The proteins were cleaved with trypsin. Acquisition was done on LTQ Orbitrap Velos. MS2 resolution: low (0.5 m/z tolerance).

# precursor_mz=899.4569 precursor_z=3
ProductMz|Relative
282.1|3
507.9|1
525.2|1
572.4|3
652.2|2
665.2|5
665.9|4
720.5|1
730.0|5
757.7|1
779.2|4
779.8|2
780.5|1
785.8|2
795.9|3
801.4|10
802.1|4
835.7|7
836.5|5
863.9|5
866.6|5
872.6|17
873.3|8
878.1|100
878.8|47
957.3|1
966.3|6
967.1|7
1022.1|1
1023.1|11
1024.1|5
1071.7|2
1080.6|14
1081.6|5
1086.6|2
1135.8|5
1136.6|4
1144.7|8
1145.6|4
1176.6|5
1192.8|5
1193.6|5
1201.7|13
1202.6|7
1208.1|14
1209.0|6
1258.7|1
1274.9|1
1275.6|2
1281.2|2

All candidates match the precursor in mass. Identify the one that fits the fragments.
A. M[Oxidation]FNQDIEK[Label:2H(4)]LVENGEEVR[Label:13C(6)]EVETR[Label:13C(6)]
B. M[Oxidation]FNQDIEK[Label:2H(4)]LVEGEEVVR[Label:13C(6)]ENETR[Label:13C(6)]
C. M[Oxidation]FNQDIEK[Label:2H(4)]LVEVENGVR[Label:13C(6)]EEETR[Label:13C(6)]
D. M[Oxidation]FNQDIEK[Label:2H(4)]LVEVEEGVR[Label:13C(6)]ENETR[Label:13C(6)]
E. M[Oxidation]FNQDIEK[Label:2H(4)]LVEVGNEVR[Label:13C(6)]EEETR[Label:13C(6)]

B.

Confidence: 99%
Peak annotations:
y2 282.1
y9++ 572.4
y12++ 730.0
y20+++ 801.4
y17++ 1023.1
y18-H2O++ 1071.7
y18++ 1080.6
y19++ 1144.7
y20-H2O++ 1192.8
y20++ 1201.7
b20++ 1208.1